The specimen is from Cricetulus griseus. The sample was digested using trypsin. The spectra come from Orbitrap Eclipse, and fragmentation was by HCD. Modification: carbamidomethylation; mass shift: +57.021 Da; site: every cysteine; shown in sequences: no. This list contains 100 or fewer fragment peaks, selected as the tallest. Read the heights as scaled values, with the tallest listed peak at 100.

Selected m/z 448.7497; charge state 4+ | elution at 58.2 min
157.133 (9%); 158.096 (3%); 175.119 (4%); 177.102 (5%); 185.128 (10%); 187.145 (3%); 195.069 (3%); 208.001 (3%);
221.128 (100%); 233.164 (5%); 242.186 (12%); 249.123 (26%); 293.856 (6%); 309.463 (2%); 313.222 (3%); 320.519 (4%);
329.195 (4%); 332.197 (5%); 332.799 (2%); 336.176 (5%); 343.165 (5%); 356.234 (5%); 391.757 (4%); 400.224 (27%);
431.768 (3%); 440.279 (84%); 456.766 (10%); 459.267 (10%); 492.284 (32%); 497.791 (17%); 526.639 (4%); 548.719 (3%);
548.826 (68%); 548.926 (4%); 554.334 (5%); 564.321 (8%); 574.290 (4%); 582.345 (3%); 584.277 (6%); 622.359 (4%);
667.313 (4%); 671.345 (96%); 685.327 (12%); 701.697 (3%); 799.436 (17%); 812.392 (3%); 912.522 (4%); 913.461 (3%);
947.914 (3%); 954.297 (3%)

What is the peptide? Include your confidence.
TNRPDTLDPALLRPGR, probability 99%

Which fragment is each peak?
175.119 y1
293.856 y8^3+
329.195 y3
332.197 y9^3+
343.165 b6^2+
356.234 y6^2+
391.757 y7^2+
431.768 y8-17^2+
440.279 y8^2+
497.791 y9^2+
554.334 y10^2+
564.321 y15^3+
584.277 b5
667.313 b6-18
685.327 b6